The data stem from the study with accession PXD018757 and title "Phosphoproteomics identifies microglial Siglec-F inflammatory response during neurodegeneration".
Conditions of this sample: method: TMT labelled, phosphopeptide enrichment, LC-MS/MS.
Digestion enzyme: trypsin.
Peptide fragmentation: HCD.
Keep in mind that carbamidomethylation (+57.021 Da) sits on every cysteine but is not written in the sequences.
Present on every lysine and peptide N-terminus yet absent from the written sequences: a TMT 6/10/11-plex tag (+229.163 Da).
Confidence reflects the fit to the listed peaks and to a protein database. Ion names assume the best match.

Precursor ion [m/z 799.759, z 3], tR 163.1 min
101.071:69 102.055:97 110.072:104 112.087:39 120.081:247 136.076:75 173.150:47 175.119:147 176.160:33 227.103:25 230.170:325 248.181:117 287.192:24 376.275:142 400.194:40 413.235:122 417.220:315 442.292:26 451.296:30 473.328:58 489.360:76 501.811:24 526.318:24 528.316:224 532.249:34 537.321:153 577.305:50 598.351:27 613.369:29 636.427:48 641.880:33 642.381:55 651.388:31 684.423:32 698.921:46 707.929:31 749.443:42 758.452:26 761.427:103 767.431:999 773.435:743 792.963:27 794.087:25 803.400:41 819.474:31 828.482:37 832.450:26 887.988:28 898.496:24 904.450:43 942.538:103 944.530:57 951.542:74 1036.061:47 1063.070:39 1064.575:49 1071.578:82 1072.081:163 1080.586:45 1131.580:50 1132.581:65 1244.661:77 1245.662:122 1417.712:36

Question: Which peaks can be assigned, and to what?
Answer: y1 +R 175.119; y3 +NQ 417.220; y4 +D 532.249; y7 +SAL 803.400; y8 +T 904.450; y11 +GGL 1131.580; y12 +I 1244.661; b1 +G 287.192; b7^2 577.305; y3-17 400.194; b3-98 413.235; b4-98 526.318; b5-98^2 442.292; b7-98^2 528.316; b9-98^2 613.369; b10-98^2 641.880; b13-18^2 832.450; p-17^3 794.087; immonium Q 101.071; immonium R-17 112.087; intact tag 230.170; y11 13C 1132.581

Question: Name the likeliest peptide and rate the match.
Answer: {"GGS[Phospho]LKGDIGGLTSALDNQR": "99%"}

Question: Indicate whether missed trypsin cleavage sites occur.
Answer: 1 left uncut: after K5.

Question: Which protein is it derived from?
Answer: Voltage-dependent R-type calcium channel subunit alpha-1E (Cacna1e, Q61290), residues 854 to 872.